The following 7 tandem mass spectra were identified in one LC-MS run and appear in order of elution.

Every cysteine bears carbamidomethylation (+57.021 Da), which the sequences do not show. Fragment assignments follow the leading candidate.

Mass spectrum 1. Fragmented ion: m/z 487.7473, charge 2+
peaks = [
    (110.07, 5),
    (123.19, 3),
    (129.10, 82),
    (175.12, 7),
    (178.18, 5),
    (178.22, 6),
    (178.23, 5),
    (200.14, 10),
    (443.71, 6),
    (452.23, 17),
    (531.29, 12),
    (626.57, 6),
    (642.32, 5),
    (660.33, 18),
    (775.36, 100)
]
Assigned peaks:
- 775.36: y6
- 660.33: y5
- 452.23: y7 2+
- 531.29: y4
- 200.14: b2
- 175.12: y1
- 443.71: y7-NH3 2+
- 642.32: y5-H2O
Plausible peptides: {"AKDELNER": "very strong"}
PTMs: none; Precursor mass error: -2.9 ppm; Explained intensity: 61%; Bond coverage: 5 of 7; Residues whose order the peaks leave open: L5-E7

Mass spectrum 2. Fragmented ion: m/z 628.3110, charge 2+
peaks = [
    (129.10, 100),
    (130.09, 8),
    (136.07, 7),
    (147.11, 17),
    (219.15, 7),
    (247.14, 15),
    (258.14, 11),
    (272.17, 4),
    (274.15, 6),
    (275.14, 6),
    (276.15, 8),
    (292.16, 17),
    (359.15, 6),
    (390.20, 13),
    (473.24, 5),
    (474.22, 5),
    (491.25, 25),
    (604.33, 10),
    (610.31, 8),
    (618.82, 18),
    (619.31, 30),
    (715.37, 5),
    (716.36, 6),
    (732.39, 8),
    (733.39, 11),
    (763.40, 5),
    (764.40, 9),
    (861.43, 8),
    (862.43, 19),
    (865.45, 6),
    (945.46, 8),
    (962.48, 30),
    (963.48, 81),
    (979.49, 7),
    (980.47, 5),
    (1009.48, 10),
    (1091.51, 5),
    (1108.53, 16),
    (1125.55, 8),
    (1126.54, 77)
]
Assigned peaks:
- 619.31: parent-H2O 2+
- 1108.53: y11
- 247.14: b2
- 1009.48: y10
- 219.15: a2
- 1091.51: y11-NH3
- 272.17: y2
Plausible peptides: {"FVGGAENTAHPR": "strong"}
PTMs: none; Precursor mass error: -2.5 ppm; Explained intensity: 13%; Bond coverage: 3 of 11; Residues whose order the peaks leave open: G3-H10, P11-R12

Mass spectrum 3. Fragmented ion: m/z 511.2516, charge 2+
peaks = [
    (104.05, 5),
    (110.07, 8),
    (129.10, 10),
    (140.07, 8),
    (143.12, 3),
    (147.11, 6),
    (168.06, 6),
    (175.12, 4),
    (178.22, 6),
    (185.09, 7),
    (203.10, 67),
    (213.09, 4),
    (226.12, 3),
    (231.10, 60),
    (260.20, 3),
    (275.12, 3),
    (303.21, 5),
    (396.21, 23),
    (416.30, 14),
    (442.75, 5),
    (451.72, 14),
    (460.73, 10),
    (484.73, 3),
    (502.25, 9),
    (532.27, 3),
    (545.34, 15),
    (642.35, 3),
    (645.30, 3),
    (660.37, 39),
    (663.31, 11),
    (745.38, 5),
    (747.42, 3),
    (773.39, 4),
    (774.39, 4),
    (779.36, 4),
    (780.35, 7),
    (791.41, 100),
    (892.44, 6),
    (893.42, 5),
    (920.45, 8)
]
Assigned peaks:
- 791.41: y6
- 203.10: a2
- 231.10: b2
- 660.37: y5
- 396.21: y6 2+
- 545.34: y4
- 451.72: y7-H2O 2+
- 416.30: y3
- 129.10: y1-H2O
- 460.73: y7 2+
- 502.25: parent-H2O 2+
- 920.45: y7
- 147.11: y1
- 303.21: y2
- 104.05: imm M
- 213.09: b2-H2O
- 642.35: y5-H2O
Plausible peptides: {"TEMDEIRK": "very strong"}
PTMs: none; Precursor mass error: -2.3 ppm; Explained intensity: 78%; Bond coverage: 7 of 7; Residues whose order the peaks leave open: none

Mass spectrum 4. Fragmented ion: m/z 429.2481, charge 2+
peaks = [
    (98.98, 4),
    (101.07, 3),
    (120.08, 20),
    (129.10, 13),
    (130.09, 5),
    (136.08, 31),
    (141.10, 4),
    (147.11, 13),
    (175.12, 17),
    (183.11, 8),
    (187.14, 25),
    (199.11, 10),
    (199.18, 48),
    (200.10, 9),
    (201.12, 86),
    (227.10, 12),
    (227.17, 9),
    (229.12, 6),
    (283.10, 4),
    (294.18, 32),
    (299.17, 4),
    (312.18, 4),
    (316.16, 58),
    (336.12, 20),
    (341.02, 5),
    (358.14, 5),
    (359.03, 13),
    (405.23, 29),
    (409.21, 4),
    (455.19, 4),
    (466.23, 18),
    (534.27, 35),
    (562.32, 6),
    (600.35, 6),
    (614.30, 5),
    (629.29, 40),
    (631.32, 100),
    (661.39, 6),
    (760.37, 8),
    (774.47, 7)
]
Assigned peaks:
- 631.32: y5
- 316.16: y5 2+
- 199.18: a2
- 534.27: y4
- 405.23: y3
- 175.12: y1
- 227.10: internal PE
- 199.11: internal PE-CO
- 227.17: b2
- 358.14: internal PEM
- 614.30: y5-NH3
Plausible peptides: {"LLPEMVR": "very strong"}
PTMs: none; Precursor mass error: -2.8 ppm; Explained intensity: 44%; Bond coverage: 4 of 6; Residues whose order the peaks leave open: M5-V6

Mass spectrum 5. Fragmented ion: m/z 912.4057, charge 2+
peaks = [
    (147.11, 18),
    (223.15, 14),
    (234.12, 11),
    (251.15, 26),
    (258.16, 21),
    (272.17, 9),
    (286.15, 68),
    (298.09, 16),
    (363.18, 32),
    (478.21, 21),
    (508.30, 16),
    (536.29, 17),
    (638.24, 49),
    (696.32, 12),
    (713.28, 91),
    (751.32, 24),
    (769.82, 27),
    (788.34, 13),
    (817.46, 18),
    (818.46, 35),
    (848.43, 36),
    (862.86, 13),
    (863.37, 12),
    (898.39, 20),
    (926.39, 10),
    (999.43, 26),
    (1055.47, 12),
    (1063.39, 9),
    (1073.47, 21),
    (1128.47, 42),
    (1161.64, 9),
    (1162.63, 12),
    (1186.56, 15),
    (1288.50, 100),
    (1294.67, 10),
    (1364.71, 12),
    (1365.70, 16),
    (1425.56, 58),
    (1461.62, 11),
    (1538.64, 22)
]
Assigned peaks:
- 1288.50: y10
- 713.28: y11 2+
- 286.15: b2
- 1425.56: y11
- 638.24: y5
- 1128.47: y9
- 363.18: y3
- 769.82: y12 2+
- 999.43: y8
- 251.15: internal LH
- 751.32: y6
- 1538.64: y12
- 478.21: y4
- 258.16: a2
- 1073.47: b8
- 898.39: y7
- 147.11: y1
- 536.29: b4
- 508.30: a4
- 298.09: internal HC
- 1186.56: b9
- 223.15: internal LH-CO
- 862.86: y13 2+
- 1055.47: b8-H2O
- 696.32: b5
- 1461.62: b11
Plausible peptides: {"VWLHCETFICDSEK": "very strong"}
PTMs: only the fixed ones; Precursor mass error: -2.7 ppm; Explained intensity: 79%; Bond coverage: 12 of 13; Residues whose order the peaks leave open: S12-E13

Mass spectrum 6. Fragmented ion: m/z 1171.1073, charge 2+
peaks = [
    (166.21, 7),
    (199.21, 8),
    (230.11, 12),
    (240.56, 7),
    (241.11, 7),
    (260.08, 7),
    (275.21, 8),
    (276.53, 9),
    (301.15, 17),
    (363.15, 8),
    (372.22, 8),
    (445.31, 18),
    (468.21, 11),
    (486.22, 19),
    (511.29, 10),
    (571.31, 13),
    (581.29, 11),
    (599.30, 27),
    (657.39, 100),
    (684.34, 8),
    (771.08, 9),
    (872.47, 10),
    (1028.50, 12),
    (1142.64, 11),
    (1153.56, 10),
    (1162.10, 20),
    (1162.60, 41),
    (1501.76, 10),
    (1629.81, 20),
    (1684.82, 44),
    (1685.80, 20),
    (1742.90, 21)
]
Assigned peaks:
- 657.39: y6
- 1684.82: b14
- 1162.60: parent-NH3 2+
- 599.30: b5
- 1742.90: y15
- 1629.81: y14
- 1162.10: parent-H2O 2+
- 486.22: b4
- 445.31: y4
- 571.31: a5
- 581.29: b5-H2O
- 1142.64: y10
- 468.21: b4-H2O
- 511.29: internal PDGLK
- 1501.76: y13
- 275.21: y2
Plausible peptides: {"ELENIIQETEKELDPDGLKK": "strong"}
PTMs: none; Precursor mass error: -2.6 ppm; Explained intensity: 70%; Bond coverage: 8 of 19; Residues whose order the peaks leave open: E1-N4, E8-E10, K11-D14, P15-D16, G17-L18

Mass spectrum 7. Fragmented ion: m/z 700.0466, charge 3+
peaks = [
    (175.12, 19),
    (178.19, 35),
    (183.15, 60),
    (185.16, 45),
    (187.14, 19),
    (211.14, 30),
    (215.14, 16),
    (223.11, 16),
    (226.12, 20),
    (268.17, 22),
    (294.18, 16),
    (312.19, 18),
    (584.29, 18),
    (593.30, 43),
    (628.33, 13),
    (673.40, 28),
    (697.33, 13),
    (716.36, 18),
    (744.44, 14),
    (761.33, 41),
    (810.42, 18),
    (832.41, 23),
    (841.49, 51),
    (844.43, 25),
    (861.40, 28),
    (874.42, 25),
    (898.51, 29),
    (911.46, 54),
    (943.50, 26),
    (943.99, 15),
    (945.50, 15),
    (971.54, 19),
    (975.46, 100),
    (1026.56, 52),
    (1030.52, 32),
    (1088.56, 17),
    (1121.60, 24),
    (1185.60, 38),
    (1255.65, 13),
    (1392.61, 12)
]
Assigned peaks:
- 1030.52: y9
- 943.50: y8
- 844.43: y7
- 175.12: y1
- 716.36: y6
- 223.11: a2
- 744.44: b7
- 628.33: y11 2+
- 1255.65: y11
Plausible peptides: {"SYPGLLIVPQSVQDNALQR": "strong"}
PTMs: none; Precursor mass error: -1.8 ppm; Explained intensity: 16%; Bond coverage: 7 of 18; Residues whose order the peaks leave open: S1-I7, P9-Q10, D14-Q18
Probable co-eluting peptide: LTPITIFM[Oxidation]EYR (2+), giving b2 215.14, y5 761.33, y6 874.42, y7 975.46, y8 1088.56, y9 1185.60

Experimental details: Sampled organism(s): Homo sapiens. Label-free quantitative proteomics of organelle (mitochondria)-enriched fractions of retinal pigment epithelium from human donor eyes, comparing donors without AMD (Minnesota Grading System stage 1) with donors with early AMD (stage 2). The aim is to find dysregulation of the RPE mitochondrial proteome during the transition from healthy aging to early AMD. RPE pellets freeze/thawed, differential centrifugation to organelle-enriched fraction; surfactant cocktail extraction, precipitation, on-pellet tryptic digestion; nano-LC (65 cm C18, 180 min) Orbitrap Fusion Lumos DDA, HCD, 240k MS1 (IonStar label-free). Sample details: material: retinal pigment epithelium, organelle-enriched fraction; clinical group: early AMD (Minnesota Grading System stage 2). Cleavage enzyme: trypsin. What were the spectra measured on? Orbitrap Fusion Lumos.